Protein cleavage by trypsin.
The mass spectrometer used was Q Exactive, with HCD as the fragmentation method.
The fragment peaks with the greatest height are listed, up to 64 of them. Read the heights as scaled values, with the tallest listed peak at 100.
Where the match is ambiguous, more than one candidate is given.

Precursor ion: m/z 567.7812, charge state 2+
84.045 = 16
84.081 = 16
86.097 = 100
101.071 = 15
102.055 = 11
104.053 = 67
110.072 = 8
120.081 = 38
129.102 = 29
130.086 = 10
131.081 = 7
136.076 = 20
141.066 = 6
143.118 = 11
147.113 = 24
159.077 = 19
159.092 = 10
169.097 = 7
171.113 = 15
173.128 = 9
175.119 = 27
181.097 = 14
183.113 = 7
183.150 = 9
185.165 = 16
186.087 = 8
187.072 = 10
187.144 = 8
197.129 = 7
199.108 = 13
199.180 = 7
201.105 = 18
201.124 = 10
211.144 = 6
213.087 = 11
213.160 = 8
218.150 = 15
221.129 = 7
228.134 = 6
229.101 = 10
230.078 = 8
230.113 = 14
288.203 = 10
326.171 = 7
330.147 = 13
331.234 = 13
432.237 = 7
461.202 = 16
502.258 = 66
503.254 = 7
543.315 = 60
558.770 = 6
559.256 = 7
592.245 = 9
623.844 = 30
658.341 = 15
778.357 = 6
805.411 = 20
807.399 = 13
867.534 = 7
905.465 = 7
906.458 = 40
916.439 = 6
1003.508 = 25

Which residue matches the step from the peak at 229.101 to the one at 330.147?
The distance between the peaks is 101.046, which fits the residue mass of threonine (T), 101.048.

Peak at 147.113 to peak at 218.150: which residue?
It works out to 71.037, which fits alanine (A) (residue mass 71.037).

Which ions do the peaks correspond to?
mz,ion
147.113,y1 +K
218.150,y2 +A
331.234,y3 +I
543.315,y5 +PD
658.341,y6 +D
805.411,y7 +F
906.458,y8 +T
1003.508,y9 +P
502.258,y9^2
229.101,b2 +MP
330.147,b3 +T
592.245,b5 +FD
129.102,y1-18
130.086,y1-17
201.124,y2-17
201.105,a2
558.770,p-18^2
171.113,internal PT-28
181.097,internal PT-18
199.108,internal PT
213.087,internal DP
326.171,internal PDI
461.202,internal PTFD
84.081,K-17 immonium
86.097,L/I immonium
104.053,M immonium
120.081,F immonium

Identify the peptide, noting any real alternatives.
MPTFDPDIAK, 99%

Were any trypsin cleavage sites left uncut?
None present.

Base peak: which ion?
That peak, m/z 86.097, is L/I immonium: the immonium ion of leucine or isoleucine.

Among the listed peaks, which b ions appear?
b2, b3 and b5.

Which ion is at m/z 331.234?
m/z 331.234, ion y3, the last 3 residues (IAK), charge 1+.